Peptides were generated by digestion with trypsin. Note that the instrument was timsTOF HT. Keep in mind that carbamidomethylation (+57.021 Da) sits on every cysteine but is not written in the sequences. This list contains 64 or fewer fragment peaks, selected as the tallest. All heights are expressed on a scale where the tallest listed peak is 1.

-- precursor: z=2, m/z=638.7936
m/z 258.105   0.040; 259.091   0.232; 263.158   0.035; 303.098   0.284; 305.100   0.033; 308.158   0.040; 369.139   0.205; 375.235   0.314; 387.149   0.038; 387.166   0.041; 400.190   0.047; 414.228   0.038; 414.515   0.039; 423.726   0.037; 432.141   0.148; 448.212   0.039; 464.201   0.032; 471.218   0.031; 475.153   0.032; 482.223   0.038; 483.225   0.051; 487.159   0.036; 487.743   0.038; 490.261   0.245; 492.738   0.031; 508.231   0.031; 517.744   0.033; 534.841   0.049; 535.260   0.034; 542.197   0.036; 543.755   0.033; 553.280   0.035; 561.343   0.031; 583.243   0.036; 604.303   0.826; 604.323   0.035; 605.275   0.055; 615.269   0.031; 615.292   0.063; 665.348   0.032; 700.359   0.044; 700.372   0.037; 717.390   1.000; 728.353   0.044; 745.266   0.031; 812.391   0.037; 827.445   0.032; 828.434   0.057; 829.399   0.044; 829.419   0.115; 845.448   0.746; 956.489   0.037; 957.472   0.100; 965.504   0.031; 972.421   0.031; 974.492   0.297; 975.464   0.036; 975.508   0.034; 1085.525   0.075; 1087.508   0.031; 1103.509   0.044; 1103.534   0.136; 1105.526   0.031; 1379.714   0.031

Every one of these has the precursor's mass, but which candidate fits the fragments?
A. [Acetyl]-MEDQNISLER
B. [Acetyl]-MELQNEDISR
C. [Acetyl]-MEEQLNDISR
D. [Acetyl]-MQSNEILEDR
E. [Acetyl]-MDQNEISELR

Pick C, [Acetyl]-MEEQLNDISR. Ion types: b and y; matched: 4 for A, 6 for B, 10 for C, 2 for D and 1 for E.

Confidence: high, 99%
Assigned peaks: 375.235 = y3, 490.261 = y4, 604.303 = y5, 717.390 = y6, 845.448 = y7, 974.492 = y8, 487.743 = y8^2, 1103.534 = y9, 303.098 = b2, 432.141 = b3, 700.359 = y6-17, 827.445 = y7-18, 414.228 = y7-18^2, 956.489 = y8-18, 957.472 = y8-17, 1085.525 = y9-18, 543.755 = y9-17^2, 542.197 = b4-18, 259.091 = int. EE, 369.139 = int. EEQ-18, 387.149 = int. EEQ, 471.218 = int. QLND